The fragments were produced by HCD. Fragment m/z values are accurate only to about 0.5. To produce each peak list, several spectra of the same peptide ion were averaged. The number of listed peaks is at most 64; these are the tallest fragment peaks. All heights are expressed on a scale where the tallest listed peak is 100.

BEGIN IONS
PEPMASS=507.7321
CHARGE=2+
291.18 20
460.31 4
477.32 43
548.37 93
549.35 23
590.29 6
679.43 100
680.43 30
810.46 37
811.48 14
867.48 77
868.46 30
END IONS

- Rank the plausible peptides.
  FGMMAAQMK, confident, 99%

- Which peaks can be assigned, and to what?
  460.31: y4-NH3 | 477.32: y4 | 548.37: y5 | 549.35: y5+i | 679.43: y6 | 680.43: y6+i | 810.46: y7 | 811.48: y7+i | 867.48: y8

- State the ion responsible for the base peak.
  Identity of m/z 679.43: y6 - the last 6 residues (MAAQMK), charge 1+.

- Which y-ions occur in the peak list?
  y4, y5, y6, y7 and y8.

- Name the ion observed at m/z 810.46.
  The ion observed at m/z 810.46 is y7. It represents the last 7 residues (MMAAQMK), charge 1+.